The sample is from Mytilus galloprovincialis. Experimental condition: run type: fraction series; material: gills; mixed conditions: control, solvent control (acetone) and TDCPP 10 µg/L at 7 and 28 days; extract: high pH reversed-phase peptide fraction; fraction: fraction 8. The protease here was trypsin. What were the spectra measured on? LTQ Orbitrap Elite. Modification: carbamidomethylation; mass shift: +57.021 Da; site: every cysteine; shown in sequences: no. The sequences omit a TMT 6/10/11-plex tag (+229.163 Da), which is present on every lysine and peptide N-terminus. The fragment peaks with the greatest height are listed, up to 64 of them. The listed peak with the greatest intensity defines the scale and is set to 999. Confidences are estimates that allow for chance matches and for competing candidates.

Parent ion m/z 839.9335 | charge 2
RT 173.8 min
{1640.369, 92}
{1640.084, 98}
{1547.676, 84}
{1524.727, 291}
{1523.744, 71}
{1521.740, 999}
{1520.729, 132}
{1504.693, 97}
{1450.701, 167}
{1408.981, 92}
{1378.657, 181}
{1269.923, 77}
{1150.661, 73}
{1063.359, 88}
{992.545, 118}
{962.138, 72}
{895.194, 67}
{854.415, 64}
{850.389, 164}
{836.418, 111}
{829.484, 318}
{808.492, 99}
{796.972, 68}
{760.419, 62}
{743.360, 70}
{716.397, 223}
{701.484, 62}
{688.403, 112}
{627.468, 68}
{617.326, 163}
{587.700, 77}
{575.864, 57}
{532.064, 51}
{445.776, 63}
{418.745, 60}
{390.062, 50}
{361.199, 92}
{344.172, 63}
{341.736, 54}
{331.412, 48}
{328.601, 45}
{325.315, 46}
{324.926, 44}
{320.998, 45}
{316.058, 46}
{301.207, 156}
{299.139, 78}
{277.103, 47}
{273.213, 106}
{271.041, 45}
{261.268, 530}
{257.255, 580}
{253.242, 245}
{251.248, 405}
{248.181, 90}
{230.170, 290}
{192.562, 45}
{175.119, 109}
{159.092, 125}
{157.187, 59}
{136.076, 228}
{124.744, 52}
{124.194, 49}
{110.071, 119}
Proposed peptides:
- AMQGVLYYYWR (high, 99%)
Monoisotopic mass: 1677.8540 Da
Mass error: -0.9 ppm
Intensity explained: 28%
Bonds covered: 7 of 10
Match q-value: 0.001
Protein: Glutathione S-transferase (MGAL_10B042875, A0A8B6BDZ8)
Protein positions: 125-135
Species: Mytilus galloprovincialis
Precursor neutral mass: 1677.852 Da
Explained peaks: 136.076: imm. Y | 159.092: imm. W | 175.119: y1+ | 230.170: tag ion | 273.213: a1+ | 301.207: b1+ | 344.172: y2-NH3+ | 361.199: y2+ | 617.326: b4+ | 688.403: a5+ | 716.397: b5+ | 829.484: b6+ | 850.389: y5+ | 992.545: b7+ | 1378.657: y10+